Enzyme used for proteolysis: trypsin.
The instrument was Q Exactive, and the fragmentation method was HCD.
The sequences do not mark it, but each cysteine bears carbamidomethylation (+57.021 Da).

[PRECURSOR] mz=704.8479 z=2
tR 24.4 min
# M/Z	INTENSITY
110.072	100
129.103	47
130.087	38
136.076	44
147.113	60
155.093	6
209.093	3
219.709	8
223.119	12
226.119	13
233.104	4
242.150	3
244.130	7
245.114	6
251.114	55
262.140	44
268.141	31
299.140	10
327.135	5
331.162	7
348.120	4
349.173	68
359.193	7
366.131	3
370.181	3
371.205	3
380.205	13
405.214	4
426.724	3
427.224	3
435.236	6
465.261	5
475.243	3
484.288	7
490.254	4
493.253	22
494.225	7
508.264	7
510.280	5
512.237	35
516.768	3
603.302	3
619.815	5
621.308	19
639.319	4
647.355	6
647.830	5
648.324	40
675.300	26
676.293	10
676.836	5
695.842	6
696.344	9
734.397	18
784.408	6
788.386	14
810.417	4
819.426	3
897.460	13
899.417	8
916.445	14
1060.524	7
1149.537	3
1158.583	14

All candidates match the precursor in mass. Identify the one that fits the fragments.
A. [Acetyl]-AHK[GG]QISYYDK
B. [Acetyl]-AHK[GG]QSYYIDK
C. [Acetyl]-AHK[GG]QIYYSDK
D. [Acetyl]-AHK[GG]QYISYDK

C: [Acetyl]-AHK[GG]QIYYSDK. Matched b and y ions per candidate: 11 for A, 9 for B, 15 for C and 11 for D.

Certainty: very strong
Annotated peaks: {"y1": 147.113, "y2": 262.140, "y3": 349.173, "y4": 512.237, "y5": 675.300, "y6": 788.386, "y7": 916.445, "y8": 1158.583, "y9(2+)": 648.324, "b2": 251.114, "b3": 493.253, "b4": 621.308, "b5": 734.397, "b6": 897.460, "b7": 1060.524, "y1-H2O": 129.103, "y1-NH3": 130.087, "y2-H2O": 244.130, "y2-NH3": 245.114, "y3-H2O": 331.162, "y4-H2O": 494.225, "y7-NH3": 899.417, "y9-H2O(2+)": 639.319, "b2-H2O": 233.104, "b3-H2O": 475.243, "b4-H2O": 603.302, "a2": 223.119, "a3": 465.261, "precursor-H2O(2+)": 695.842, "int. QI": 242.150, "int. YY-CO": 299.140, "int. YY": 327.135, "int. YSD-H2O": 348.120, "int. YSD": 366.131, "int. K[GG]Q": 371.205, "int. HK[GG]": 380.205, "int. QIY": 405.214, "int. K[GG]QI": 484.288, "int. HK[GG]Q": 508.264, "int. K[GG]QIY": 647.355, "immonium H": 110.072, "immonium Y": 136.076, "precursor-H2O(2+) M+1": 696.344}